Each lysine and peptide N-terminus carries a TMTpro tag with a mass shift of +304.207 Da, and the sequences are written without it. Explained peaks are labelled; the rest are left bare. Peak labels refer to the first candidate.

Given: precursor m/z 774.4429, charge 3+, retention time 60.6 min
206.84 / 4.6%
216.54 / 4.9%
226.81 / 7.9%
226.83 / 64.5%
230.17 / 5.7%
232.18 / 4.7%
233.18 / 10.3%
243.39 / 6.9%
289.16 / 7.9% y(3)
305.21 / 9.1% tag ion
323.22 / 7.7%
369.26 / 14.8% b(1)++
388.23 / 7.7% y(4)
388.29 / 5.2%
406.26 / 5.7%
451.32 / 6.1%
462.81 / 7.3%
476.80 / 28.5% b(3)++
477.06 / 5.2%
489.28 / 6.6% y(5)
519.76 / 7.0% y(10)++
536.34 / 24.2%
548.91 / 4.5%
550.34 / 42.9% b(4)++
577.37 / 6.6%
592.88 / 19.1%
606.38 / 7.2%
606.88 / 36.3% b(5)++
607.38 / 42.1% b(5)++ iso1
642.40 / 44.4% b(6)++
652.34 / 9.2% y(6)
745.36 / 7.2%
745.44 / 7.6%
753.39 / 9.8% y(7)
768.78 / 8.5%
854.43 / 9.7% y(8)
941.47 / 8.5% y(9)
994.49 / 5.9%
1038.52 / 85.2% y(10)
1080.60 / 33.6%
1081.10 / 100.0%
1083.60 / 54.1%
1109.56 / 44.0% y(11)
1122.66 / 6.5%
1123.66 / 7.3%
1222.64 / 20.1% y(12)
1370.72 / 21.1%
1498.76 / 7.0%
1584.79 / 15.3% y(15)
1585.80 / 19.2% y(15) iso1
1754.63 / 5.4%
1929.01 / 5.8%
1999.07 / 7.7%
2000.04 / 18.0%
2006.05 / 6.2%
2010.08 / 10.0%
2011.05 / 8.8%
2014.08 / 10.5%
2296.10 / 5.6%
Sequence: KSQFLAPSTTYTVGGR
Confidence in the match: 99%
Theoretical neutral mass: 2320.3036 Da
Error: +1.4 ppm
Matched intensity: 46%
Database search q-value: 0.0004
Source protein: Putative transcriptional regulator (Bd1722, Q6MMB4)
Location: 90-105
Residues the ladder does not order: S2-Q3, G14-R16

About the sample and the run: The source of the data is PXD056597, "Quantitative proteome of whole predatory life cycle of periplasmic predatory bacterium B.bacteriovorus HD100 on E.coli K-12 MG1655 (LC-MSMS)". Sample organism: Bdellovibrio bacteriovorus HD100. Sample conditions: strain: HD100 and K-12 MG1655; material: cell pellet; genotype: wild type; medium: Ca/HEPES buffer. The proteins underwent trypsin digestion. Note that the instrument was Orbitrap Fusion Lumos.